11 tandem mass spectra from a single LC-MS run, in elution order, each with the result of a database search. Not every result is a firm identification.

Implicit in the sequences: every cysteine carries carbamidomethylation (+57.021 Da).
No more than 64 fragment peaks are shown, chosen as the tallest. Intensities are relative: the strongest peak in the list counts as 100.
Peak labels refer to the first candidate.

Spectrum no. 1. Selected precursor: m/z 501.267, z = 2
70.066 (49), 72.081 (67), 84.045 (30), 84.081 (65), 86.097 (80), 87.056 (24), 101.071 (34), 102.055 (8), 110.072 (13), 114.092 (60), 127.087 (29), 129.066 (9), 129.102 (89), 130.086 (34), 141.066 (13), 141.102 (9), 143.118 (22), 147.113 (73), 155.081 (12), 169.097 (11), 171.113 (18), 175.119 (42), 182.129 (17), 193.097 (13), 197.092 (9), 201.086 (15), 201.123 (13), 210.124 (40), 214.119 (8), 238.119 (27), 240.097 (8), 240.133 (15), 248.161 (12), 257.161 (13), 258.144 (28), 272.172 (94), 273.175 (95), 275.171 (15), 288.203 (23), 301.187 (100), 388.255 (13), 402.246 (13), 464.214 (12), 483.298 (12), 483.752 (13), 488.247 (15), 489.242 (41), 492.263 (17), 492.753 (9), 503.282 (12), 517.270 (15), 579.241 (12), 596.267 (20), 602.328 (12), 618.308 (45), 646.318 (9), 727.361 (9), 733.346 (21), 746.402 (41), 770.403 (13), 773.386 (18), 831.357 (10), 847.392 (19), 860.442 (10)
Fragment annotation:
imm(V) 72.08
imm(Q-NH3) 84.05
imm(K-NH3) 84.08
imm(L/I) 86.10
imm(N) 87.06
imm(Q) 101.07
a1 114.09
y1-H2O 129.10
y1-NH3 130.09
y1 147.11
b2-H2O 238.12
y2-H2O 257.16
y2-NH3 258.14
y2 275.17
y3 388.26
precursor-H2O^2 492.26
precursor-NH3^2 492.75
y4 503.28
b5-H2O 596.27
y5 618.31
b6 727.36
y6 746.40
y7 860.44
Best hit: (ac)-VNKDDIQK
Confidence in the match: 90%
Also possible: none

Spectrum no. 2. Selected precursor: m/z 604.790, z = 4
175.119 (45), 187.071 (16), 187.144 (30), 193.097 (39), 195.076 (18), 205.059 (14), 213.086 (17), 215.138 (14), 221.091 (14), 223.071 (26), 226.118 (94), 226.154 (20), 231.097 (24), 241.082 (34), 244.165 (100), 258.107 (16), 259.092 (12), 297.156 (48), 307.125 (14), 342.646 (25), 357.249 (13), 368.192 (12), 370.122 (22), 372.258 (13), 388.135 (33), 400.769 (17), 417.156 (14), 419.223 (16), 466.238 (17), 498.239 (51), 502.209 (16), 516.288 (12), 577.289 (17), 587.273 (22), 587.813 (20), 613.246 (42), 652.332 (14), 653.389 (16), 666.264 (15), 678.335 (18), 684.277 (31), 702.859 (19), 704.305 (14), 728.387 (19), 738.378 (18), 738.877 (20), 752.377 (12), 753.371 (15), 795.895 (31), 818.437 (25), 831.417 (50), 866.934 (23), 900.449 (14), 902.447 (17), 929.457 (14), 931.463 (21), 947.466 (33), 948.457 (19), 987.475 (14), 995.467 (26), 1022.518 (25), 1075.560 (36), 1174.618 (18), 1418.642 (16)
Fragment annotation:
AD internal 187.07
PQ internal 226.12
y2-H2O 226.15
a2 231.10
b2-H2O 241.08
y2 244.17
AAD internal 258.11
b2 259.09
PQA internal 297.16
PQAA internal 368.19
b3-H2O 370.12
y3 372.26
b3 388.14
y10^2 587.81
b5 613.25
y11^2 652.33
b6-H2O 666.26
b6 684.28
y12^2 702.86
y13^2 738.38
y13^2+i 738.88
y14^2 795.90
y7 818.44
y15^2 831.42
y16^2 866.93
y17^2 902.45
y8-H2O 929.46
y8 947.47
y9 1075.56
y10 1174.62
Best hit: (ac)-ESEPQAAADATEVKESTEEKPK
Confidence in the match: 85%
Also possible: none

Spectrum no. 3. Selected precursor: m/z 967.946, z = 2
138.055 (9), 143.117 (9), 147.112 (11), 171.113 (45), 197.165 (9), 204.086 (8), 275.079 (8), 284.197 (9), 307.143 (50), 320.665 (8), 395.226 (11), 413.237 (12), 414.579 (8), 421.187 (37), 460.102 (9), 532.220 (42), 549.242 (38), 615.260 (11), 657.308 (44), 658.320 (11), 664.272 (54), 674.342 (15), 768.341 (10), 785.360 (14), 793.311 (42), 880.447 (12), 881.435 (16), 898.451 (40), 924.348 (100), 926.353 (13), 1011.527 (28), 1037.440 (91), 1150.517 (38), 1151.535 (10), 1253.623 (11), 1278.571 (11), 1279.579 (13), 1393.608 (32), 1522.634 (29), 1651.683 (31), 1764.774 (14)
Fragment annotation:
a1 143.12
y1 147.11
b1 171.11
NC internal 275.08
b2 284.20
y2 307.14
b3-H2O 395.23
b3 413.24
y3 421.19
y4-NH3 532.22
y4 549.24
b5 657.31
y5 664.27
b6-NH3 768.34
b6 785.36
y6 793.31
b7-H2O 880.45
b7-NH3 881.44
b7 898.45
y7 924.35
b8 1011.53
y8 1037.44
y9 1150.52
b10-H2O 1253.62
y10 1278.57
y10+i 1279.58
y11 1393.61
y12 1522.63
y13 1651.68
y14 1764.77
Best hit: (ac)-KLEEDQIIMEDQNCK
Confidence in the match: 90%
Also possible: none

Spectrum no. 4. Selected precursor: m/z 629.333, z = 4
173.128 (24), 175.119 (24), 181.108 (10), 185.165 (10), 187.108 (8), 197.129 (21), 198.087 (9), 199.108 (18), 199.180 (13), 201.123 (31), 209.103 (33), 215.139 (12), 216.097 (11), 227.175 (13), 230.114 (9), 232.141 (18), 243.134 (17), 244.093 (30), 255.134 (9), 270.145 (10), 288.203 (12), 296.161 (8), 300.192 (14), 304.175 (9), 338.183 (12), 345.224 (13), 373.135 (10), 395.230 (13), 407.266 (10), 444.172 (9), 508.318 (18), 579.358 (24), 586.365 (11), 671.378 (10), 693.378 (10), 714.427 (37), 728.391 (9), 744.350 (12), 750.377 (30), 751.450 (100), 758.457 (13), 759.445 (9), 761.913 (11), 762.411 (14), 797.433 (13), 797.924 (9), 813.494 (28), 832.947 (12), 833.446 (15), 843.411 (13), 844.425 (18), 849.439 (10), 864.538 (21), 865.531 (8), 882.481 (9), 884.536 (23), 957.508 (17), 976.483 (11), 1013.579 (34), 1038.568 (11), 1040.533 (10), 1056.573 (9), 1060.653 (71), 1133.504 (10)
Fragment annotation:
y1 175.12
a2 181.11
b2 209.10
b3-H2O 304.18
y12^2 693.38
b7 750.38
y7 758.46
y13^2 761.91
y13^2+i 762.41
y14^2 797.43
y15^2 832.95
y15^2+i 833.45
b8 849.44
y16^2 882.48
Best hit: HALLEADVAAHQDRIDGITIQAR isolated at M+1
Confidence in the match: 20%
Also possible: HALLEADVAAHQ(deam)DRIDGITIQAR - 10%

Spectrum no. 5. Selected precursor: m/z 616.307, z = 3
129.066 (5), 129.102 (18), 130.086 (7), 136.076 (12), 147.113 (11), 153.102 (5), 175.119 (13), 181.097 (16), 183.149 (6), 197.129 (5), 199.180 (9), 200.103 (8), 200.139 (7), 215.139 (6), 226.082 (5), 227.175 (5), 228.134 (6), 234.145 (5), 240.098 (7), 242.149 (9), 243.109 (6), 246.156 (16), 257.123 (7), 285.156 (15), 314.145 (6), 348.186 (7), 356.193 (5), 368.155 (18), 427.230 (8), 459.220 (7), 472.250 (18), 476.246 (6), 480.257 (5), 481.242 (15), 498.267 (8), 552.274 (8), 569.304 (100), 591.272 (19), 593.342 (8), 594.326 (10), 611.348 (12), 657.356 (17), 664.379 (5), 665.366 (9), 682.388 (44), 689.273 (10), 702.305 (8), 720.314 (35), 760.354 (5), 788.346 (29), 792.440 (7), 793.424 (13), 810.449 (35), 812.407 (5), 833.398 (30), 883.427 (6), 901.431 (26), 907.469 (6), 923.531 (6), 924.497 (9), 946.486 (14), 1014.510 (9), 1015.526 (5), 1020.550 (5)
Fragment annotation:
y1-H2O 129.10
y1-NH3 130.09
y1 147.11
y2 234.15
y3 348.19
y4-NH3 459.22
y4 476.25
y5 591.27
b5 689.27
y6-H2O 702.31
y6 720.31
a6 760.35
b6 788.35
y7 833.40
b7-H2O 883.43
b7 901.43
y8 946.49
b8 1014.51
Best hit: (ac)-KMEEEVLLLEDQNSK
Confidence in the match: 30%
Also possible: K(ac)MEEEVLLLEDQNSK - 10%

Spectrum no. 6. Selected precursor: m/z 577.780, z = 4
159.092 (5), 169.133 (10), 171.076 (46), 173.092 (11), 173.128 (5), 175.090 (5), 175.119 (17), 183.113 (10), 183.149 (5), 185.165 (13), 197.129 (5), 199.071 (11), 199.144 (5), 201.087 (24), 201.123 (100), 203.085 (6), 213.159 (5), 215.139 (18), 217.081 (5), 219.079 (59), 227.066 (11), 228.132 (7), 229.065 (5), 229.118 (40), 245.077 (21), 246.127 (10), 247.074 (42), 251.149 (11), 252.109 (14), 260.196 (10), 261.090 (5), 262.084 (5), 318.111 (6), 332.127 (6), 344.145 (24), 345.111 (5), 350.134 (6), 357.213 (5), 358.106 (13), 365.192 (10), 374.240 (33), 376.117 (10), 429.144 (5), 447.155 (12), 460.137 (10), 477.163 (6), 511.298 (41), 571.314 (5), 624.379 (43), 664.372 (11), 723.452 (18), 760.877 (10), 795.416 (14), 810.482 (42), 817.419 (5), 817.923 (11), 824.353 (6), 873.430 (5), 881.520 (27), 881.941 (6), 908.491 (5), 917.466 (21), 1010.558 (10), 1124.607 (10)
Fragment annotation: no ion series assigned
Best hit: no peptide assigned

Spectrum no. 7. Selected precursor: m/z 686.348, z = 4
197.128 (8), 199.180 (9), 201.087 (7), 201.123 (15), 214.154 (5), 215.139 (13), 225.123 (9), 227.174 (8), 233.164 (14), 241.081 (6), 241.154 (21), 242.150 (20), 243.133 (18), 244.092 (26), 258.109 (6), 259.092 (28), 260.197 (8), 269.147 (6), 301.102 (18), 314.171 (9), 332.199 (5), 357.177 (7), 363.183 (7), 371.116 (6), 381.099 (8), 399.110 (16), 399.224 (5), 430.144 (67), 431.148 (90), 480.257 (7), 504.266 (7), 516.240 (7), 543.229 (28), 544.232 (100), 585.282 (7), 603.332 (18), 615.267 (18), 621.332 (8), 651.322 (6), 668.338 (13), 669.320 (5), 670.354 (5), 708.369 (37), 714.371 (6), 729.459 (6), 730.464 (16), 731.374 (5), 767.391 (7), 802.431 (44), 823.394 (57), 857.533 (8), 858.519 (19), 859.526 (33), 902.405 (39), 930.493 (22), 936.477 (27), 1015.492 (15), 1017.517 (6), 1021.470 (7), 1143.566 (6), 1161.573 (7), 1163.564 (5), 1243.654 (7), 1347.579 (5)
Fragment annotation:
y2 260.20
b3 399.22
y4 504.27
b5 585.28
y5 603.33
y12-NH3^2 670.35
y6-NH3 714.37
y7 802.43
b8 902.41
y8 930.49
b9 1015.49
y21-H2O^2 1163.56
y11 1243.65
Best hit: (ac)-KLDGETTDLQDQIAELQAQVDELK
Confidence in the match: 35%
Also possible: none

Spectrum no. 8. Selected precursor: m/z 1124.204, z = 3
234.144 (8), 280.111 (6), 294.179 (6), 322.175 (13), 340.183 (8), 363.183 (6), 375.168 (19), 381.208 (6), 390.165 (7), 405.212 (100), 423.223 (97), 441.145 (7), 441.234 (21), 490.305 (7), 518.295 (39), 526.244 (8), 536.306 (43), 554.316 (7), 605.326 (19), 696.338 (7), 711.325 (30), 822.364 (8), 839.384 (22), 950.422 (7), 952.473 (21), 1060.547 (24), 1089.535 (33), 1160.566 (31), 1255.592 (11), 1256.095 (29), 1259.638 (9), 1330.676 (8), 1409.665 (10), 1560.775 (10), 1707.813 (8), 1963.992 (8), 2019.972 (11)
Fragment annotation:
y2 234.14
b3-H2O 322.18
b3 340.18
y3 363.18
TIC internal 375.17
PEY internal 390.17
b4-H2O 423.22
b4 441.23
y4 526.24
b5-H2O 536.31
b5 554.32
b6-H2O 696.34
y6 711.33
y7-NH3 822.36
y7 839.38
y8 952.47
y9 1089.54
y10 1160.57
y23^2 1255.59
y23^2+i 1256.10
y11 1259.64
y12 1330.68
y14 1560.78
y15 1707.81
y19 2019.97
Best hit: (ac)-SPLTICFPEYTGPSAFTEAVAHIQGQYESK
Confidence in the match: 85%
Also possible: none

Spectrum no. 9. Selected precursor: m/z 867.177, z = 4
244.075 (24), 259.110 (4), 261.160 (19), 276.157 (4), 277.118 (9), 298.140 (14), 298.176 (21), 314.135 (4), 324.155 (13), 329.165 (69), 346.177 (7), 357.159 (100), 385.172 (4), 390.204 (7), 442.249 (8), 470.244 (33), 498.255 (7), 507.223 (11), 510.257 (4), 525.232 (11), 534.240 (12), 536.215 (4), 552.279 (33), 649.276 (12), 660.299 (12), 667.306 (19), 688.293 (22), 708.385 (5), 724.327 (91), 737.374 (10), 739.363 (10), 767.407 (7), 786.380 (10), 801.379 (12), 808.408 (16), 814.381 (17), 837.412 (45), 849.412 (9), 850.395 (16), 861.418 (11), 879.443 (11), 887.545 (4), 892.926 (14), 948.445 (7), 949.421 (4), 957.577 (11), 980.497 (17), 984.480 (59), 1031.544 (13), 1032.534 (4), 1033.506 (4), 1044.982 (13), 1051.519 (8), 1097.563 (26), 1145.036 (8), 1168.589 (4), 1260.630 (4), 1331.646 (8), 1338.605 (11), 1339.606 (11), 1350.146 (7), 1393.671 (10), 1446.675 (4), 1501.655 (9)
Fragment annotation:
b2 244.08
y4-NH3^2 259.11
y2 276.16
PEA internal 298.14
PIS internal 298.18
SPE internal 314.14
a3 329.17
b3 357.16
SPEA internal 385.17
y10^3 390.20
a4 442.25
b4 470.24
PEALS internal 498.26
y4 534.24
y5 649.28
b7 767.41
y21^3 801.38
y7 861.42
y18^2 1044.98
y20^2 1145.04
y10 1168.59
y11 1331.65
y24^2 1350.15
y25^2 1393.67
y12 1446.68
Best hit: (+26)-CGLLPISPEALSLGDVAYHDYHGILVDEEEK
Confidence in the match: 90%
Also possible: none

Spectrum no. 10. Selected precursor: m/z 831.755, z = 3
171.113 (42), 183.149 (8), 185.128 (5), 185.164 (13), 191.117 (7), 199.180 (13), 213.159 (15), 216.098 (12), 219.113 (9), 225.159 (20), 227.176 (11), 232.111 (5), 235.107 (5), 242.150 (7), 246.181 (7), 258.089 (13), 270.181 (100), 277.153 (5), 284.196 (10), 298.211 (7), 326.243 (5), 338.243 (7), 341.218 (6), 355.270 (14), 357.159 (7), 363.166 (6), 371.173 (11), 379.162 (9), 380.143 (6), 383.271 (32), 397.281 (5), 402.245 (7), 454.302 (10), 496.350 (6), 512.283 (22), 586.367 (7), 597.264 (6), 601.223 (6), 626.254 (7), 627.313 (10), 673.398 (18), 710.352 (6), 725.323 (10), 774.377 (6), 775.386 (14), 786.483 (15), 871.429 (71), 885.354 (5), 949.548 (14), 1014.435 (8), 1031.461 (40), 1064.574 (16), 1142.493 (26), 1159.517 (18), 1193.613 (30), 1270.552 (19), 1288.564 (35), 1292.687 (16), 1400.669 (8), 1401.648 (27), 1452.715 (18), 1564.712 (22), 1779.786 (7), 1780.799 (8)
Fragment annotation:
b2 171.11
IA internal 185.13
LV-CO internal 185.16
AF-CO internal 191.12
LI-CO internal 199.18
LV internal 213.16
SQ internal 216.10
AF internal 219.11
LI internal 227.18
FS internal 235.11
y2 246.18
CP internal 258.09
b3 270.18
YL internal 277.15
LIA internal 298.21
LVL internal 326.24
FSQ internal 363.17
SQY internal 379.16
VLIA internal 397.28
b5 496.35
y4 512.28
PFDEH internal 626.25
y5 627.31
PFDEHV internal 725.32
y6 774.38
y7 871.43
y8-NH3 1014.44
y8 1031.46
y9-NH3 1142.49
y9 1159.52
y10-H2O 1270.55
y10 1288.56
y11 1401.65
y12 1564.71
y14 1779.79
y14+i 1780.80
Best hit: GLVLIAFSQYLQ(deam)QCPFDEHVK
Confidence in the match: 98%
Also possible: none

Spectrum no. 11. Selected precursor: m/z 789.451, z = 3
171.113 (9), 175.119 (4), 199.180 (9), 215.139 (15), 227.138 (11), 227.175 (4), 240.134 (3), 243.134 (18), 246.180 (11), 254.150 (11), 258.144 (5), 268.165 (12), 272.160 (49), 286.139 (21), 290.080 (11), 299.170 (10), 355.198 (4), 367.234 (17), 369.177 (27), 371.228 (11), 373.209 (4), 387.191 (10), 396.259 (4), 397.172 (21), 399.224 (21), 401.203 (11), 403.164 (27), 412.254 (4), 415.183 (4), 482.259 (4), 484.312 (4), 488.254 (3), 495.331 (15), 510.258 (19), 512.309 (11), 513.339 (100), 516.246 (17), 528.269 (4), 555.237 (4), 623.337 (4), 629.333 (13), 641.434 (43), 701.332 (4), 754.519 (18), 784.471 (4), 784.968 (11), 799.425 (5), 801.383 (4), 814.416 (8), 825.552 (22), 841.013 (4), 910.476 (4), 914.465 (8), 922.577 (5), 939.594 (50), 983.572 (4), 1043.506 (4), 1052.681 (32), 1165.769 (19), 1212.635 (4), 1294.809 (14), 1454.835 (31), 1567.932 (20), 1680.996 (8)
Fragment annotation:
GL internal 171.11
IL-CO internal 199.18
LE-CO internal 215.14
IL internal 227.18
LE internal 243.13
y2 246.18
b3-H2O 254.15
PGL internal 268.17
b3 272.16
N(deam)GI internal 286.14
CE internal 290.08
LNA internal 299.17
PGLV internal 367.23
a4 373.21
IKPG internal 396.26
N(deam)GIL internal 399.22
b4 401.20
LCE internal 403.16
LLNA internal 412.25
GLEN(deam) internal 415.18
y5 513.34
LLCE internal 516.25
b6-H2O 555.24
y6 641.43
y7 754.52
y14^2 784.47
b8 799.43
y8 825.55
y15^2 841.01
y9-NH3 922.58
y9 939.59
y18^2 983.57
y10 1052.68
y11 1165.77
y12 1294.81
y13 1454.84
y14 1567.93
y15 1681.00
Best hit: TGLEN(deam)GILLCELLNAIKPGLVK
Confidence in the match: 95%
Also possible: none

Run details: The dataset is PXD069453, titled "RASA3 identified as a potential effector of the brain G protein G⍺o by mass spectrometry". The specimen is from Mus musculus. Sample conditions: material: whole brain lysate immunoprecipitate; treatment: anti-Gαo IP, GTPγS; dose: 100 µM nucleotide; extract: gel plug in-gel tryptic digest. Protease: trypsin. Acquisition was done on Q Exactive Plus.